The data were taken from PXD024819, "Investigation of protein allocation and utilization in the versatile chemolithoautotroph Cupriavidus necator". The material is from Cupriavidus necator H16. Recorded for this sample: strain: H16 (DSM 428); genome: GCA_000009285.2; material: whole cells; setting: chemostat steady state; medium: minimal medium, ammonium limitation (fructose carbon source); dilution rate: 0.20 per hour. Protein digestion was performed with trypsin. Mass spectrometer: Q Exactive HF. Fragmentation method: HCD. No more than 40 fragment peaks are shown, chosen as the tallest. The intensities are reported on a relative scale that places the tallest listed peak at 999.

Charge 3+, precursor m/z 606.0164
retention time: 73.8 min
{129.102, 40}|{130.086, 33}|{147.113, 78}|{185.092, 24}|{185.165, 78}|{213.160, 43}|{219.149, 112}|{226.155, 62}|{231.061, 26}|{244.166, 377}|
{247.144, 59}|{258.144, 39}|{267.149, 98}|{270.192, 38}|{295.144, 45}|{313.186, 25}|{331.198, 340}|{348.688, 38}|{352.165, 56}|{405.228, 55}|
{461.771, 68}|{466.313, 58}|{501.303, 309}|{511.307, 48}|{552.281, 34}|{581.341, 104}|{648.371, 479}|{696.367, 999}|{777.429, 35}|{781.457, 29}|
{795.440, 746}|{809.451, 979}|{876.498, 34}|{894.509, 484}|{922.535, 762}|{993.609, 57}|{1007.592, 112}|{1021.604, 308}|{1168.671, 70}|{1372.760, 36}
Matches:
1) RLPVDDLLVFFGLSPK, 0.99
Theoretical neutral mass: 1815.0295 Da
Share of listed intensity explained: 100%
Source protein: Ferredoxin--NADP reductase 2 (H16_A2592, Q0K8J6)
Location: 261-276
Protein's organism: Cupriavidus necator
Measured neutral mass: 1815.027 Da
Residues whose order the peaks leave open: R1-L2, P3-V4
Fragment ions:
{129.102, 40} y1-H2O|{130.086, 33} y1-NH3|{147.113, 78} y1|{185.092, 24} internal SP|{185.165, 78} internal LV-CO|{213.160, 43} internal LV|{219.149, 112} internal VF-CO|{226.155, 62} y2-H2O|{231.061, 26} internal DD|{244.166, 377} y2|
{247.144, 59} internal VF|{258.144, 39} internal GLS|{267.149, 98} internal FF-CO|{270.192, 38} b2|{295.144, 45} internal FF|{313.186, 25} y3-H2O|{331.198, 340} y3|{348.688, 38} b6^2|{352.165, 56} internal FFG|{405.228, 55} b7^2|
{461.771, 68} b8^2|{466.313, 58} b4|{501.303, 309} y5|{511.307, 48} b9^2|{552.281, 34} none|{581.341, 104} b5|{648.371, 479} y6|{696.367, 999} b6|{777.429, 35} y7-H2O|{781.457, 29} a7|
{795.440, 746} y7|{809.451, 979} b7|{876.498, 34} y8-H2O|{894.509, 484} y8|{922.535, 762} b8|{993.609, 57} a9|{1007.592, 112} y9|{1021.604, 308} b9|{1168.671, 70} b10|{1372.760, 36} b12